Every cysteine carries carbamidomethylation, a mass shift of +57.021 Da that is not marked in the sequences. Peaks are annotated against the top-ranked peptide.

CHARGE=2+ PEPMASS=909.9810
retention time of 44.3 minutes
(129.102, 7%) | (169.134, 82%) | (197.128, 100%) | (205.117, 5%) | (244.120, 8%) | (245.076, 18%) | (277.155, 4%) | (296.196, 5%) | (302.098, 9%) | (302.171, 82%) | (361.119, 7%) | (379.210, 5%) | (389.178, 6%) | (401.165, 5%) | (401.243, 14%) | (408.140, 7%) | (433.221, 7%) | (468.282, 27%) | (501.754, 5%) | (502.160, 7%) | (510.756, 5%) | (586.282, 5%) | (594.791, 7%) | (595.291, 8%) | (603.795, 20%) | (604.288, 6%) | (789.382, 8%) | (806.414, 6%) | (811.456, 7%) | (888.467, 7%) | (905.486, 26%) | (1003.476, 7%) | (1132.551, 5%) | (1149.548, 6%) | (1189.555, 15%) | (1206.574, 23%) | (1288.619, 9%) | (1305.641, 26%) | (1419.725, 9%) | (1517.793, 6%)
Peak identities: y2 205.117 | y3 302.171 | y4 401.243 | b3 379.210 | b7 806.414 | b8 905.486 | b9++ 510.756 | b10 1149.548 | b11 1206.574 | b11++ 603.795 | b12 1305.641 | b14 1517.793 | b4-NH3 433.221 | b7-NH3 789.382 | b8-NH3 888.467 | b9-NH3 1003.476 | b9-H2O++ 501.754 | b11-NH3 1189.555 | b11-H2O++ 594.791 | b12-NH3 1288.619 | VP-CO internal 169.134 | VP internal 197.128 | DE internal 245.076 | VPV internal 296.196 | DEG internal 302.098 | VDEG internal 401.165 | b11-H2O++ isotope 595.291
Best candidate: QIHALENVDEGVIVPVS (99%)
Mods: none | Bonds covered: 10 of 16 | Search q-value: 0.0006 | Neutral mass: 1817.947 Da | Cleavage: one end was not made by the enzyme

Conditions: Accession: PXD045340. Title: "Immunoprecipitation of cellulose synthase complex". Sample organism: Arabidopsis thaliana. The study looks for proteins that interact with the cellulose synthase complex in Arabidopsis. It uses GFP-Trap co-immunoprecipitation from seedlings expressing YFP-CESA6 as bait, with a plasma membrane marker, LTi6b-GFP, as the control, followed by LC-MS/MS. Sample conditions: material: seedlings; genotype: expressing LTi6b-GFP; treatment: control bait LTi6b-GFP; time: 10 days old; extract: GFP-Trap immunoprecipitation, on-bead trypsin digest. Digest: trypsin. Spectra were acquired by HCD fragmentation; the instrument was Q Exactive.